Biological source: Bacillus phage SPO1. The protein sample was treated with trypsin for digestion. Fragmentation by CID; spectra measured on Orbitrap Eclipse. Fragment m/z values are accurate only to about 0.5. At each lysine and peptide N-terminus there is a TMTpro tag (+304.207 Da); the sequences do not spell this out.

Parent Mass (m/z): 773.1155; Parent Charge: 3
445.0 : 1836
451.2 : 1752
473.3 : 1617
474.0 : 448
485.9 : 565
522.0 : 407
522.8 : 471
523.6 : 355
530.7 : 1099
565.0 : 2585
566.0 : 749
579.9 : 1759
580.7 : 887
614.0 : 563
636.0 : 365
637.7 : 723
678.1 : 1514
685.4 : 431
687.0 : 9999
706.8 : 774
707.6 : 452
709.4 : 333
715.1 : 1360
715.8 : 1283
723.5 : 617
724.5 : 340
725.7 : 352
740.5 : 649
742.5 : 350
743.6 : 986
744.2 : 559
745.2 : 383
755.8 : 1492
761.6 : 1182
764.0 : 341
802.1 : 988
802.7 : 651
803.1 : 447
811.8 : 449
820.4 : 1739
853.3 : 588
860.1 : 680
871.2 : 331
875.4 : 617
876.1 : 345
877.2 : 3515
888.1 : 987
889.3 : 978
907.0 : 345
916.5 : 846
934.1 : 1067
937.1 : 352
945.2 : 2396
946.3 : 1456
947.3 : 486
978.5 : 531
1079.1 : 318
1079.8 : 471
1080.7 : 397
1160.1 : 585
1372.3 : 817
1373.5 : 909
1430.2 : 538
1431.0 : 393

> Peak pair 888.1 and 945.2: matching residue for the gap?
Here the gap is 57.1, a match for glycine (G) with its residue mass of 57.0.

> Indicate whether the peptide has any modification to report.
None.

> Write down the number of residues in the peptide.
The peptide has 17 residues.

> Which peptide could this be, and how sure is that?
{"VGNGLEEGVNVGPIINK": "99%"}

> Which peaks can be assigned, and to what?
m/z 451.2: y1
m/z 473.3: y6^2+
m/z 530.7: b8^2+
m/z 565.0: y2
m/z 566.0: y2 M+1
m/z 579.9: y8^2+ or b9^2+
m/z 614.0: b4-H2O
m/z 678.1: y3
m/z 687.0: b11^2+
m/z 715.1: b12^2+
m/z 820.4: b14^2+
m/z 877.2: b15^2+
m/z 888.1: y5
m/z 934.1: b16^2+
m/z 945.2: y6
m/z 946.3: y6 M+1
m/z 1372.3: b11

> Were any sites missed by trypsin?
Missed cleavages: none.